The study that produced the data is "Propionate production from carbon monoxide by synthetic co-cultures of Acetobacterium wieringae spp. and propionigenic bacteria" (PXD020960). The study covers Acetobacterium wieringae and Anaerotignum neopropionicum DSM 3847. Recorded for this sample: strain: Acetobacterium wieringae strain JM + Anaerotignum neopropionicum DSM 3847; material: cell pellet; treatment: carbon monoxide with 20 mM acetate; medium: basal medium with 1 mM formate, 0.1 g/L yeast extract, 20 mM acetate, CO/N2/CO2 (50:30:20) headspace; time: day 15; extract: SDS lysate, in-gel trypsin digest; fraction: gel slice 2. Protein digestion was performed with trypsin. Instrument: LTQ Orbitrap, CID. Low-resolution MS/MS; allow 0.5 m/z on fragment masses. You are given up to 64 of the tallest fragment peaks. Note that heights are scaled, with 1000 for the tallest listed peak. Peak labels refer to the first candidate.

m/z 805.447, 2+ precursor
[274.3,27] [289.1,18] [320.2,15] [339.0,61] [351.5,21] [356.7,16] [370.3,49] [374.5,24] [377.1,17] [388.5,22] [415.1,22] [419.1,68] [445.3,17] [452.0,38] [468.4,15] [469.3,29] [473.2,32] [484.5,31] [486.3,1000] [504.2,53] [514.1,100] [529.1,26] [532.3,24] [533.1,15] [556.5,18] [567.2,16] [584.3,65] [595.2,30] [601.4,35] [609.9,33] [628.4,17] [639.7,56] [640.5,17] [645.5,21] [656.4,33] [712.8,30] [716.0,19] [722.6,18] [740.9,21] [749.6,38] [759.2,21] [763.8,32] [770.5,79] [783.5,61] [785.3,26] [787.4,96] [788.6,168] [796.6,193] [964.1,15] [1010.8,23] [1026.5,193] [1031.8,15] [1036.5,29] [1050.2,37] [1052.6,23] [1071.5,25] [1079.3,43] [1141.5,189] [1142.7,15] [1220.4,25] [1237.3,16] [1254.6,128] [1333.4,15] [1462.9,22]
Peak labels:
- y4, 486.3
- y9, 1026.5
- y9++, 514.1
- y10, 1141.5
- y11, 1254.6
- b5, 584.3
- b3-NH3, 339.0
- b11-NH3, 1220.4
- parent-H2O++, 796.6
- y10 iso1, 1142.7
Ranked matches:
- QNIIDPNEAELIIK: strong
Explained intensity: 53% | Cleavages seen: 4 of 13 | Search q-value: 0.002 | Observed mass: 1608.879 Da | Stretches of unproven order: Q1-I3, P6-E10, L11-K14